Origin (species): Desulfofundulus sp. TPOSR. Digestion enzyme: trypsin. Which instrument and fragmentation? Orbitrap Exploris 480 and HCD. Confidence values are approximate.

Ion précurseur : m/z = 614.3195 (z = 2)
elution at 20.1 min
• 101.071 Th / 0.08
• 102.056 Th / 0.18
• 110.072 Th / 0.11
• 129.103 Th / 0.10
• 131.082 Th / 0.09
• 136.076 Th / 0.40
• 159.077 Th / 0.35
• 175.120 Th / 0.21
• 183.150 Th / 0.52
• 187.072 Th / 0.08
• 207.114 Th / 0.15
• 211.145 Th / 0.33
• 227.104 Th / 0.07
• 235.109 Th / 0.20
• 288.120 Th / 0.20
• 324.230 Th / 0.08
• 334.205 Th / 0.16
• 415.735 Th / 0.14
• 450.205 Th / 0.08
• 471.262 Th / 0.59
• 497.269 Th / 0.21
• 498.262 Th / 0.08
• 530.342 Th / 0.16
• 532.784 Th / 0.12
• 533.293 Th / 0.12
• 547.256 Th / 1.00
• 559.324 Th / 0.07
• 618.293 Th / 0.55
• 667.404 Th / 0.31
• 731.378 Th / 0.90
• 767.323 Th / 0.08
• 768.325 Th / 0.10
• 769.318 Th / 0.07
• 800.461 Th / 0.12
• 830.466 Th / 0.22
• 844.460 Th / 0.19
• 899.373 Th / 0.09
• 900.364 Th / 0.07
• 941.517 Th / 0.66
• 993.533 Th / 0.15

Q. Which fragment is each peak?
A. 175.120 is y1, 530.342 is y4, 667.404 is y5, 334.205 is y5^2, 830.466 is y6, 415.735 is y6^2, 993.533 is y7, 497.269 is y7^2, 532.784 is y8^2, 235.109 is b2, 207.114 is a2, 101.071 is imm Q, 110.072 is imm H, 136.076 is imm Y

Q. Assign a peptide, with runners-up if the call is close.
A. YAYYHQVKR, 99%

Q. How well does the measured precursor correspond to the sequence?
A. m/z calculated: 614.3171. Resulting error: +3.9 ppm.

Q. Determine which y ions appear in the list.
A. y1, y4, y5, y6, y7 and y8.

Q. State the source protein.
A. High molecular weight rubredoxin (GFC01_00965, A0A6N7ING5, Desulfofundulus thermobenzoicus), residues 147 to 155; number of other genes with the same peptide: 1.